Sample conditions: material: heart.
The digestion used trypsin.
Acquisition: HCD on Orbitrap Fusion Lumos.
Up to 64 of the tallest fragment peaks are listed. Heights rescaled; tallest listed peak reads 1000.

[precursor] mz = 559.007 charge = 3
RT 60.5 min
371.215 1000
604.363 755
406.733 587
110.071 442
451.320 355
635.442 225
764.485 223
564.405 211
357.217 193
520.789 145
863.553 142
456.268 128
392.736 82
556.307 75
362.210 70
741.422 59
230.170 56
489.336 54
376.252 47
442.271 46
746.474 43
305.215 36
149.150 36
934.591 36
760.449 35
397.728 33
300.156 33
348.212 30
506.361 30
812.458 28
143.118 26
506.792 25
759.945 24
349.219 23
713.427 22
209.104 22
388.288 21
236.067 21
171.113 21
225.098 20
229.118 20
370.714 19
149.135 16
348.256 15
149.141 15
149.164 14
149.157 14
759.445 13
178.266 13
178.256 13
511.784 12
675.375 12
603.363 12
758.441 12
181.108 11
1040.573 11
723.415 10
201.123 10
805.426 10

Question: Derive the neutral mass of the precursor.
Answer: 1673.999 Da, the result of (m/z minus 1.00728) times 3.

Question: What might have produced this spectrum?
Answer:
1) (tmtpro)-ALDHAVEALK(tmtpro): high, 99%

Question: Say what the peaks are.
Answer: 451.320 y1, 564.405 y2, 635.442 y3, 764.485 y4, 863.553 y5, 934.591 y6, 376.252 b1, 489.336 b2, 604.363 b3, 741.422 b4, 371.215 b4^2, 812.458 b5, 406.733 b5^2, 456.268 b6^2, 1040.573 b7, 520.789 b7^2, 556.307 b8^2, 746.474 y4-H2O, 723.415 b4-H2O, 362.210 b4-H2O^2, 397.728 b5-H2O^2, 511.784 b7-H2O^2, 348.256 a1, 713.427 a4, 143.118 int AV-CO, 171.113 int AV, 181.108 int HA-CO, 201.123 int LD-CO, 209.104 int HA, 229.118 int LD, 300.156 int AVE, 110.071 imm(H), 305.215 whole tag

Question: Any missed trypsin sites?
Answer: No missed sites.